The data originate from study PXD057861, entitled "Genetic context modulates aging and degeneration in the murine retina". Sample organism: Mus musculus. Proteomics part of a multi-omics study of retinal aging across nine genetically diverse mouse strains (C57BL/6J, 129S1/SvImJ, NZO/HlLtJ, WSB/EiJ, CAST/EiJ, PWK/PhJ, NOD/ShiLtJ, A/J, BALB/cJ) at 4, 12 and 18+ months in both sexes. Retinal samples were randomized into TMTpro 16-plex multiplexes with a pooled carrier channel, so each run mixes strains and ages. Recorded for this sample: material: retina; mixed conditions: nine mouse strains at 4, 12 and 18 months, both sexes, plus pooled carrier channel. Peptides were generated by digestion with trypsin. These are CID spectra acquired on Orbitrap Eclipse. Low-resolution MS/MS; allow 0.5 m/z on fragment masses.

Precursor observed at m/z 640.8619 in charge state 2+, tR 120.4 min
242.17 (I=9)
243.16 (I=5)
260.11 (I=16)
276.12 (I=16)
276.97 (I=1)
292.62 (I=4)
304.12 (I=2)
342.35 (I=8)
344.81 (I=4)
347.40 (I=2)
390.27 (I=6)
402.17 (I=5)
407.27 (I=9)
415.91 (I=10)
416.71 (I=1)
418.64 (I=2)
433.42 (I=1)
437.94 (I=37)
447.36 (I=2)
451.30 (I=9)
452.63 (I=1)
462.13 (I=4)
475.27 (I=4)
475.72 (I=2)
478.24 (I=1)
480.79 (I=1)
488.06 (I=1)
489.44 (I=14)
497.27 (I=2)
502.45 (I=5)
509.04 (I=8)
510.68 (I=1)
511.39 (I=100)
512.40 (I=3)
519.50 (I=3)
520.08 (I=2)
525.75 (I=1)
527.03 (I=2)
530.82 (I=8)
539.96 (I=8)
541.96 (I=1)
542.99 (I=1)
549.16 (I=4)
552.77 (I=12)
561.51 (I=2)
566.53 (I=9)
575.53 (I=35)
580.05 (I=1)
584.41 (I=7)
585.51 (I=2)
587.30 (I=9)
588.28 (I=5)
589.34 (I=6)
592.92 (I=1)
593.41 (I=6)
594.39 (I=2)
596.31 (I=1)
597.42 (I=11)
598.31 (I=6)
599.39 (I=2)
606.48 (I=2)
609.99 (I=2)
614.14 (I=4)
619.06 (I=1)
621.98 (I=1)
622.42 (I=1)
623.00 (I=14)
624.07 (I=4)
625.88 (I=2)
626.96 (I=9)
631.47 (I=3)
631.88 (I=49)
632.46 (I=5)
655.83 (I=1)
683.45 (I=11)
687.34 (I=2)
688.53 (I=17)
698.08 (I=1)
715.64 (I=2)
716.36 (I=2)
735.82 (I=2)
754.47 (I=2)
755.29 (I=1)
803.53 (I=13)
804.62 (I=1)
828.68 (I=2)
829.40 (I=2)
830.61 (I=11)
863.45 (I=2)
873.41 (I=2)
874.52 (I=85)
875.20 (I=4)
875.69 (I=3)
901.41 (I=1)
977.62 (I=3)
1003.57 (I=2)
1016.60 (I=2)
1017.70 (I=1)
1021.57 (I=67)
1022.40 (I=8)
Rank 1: [TMTpro]-LGNVDAFQL
Conf.: very strong
Mods: a TMTpro tag on the N-terminus
Theoretical neutral mass: 1279.7097 Da
Mass error: -0.3 ppm
Bond coverage: 6 of 8
From protein: Pre-mRNA-processing-splicing factor 8 (Prpf8, Q99PV0)
Protein's organism: Mus musculus
Precursor neutral mass: 1279.709 Da
Residues the ladder does not order: L1-G2, Q8-L9
Peak identities: 242.17 y2-18, 260.11 y2, 407.27 y3, 447.36 a2, 475.27 b2, 561.51 a3, 589.34 b3, 593.41 y5, 594.39 y5 isotope, 631.88 precursor-18(2+), 688.53 b4, 803.53 b5, 804.62 b5 isotope, 874.52 b6, 1003.57 b7-18, 1021.57 b7, 1022.40 b7 isotope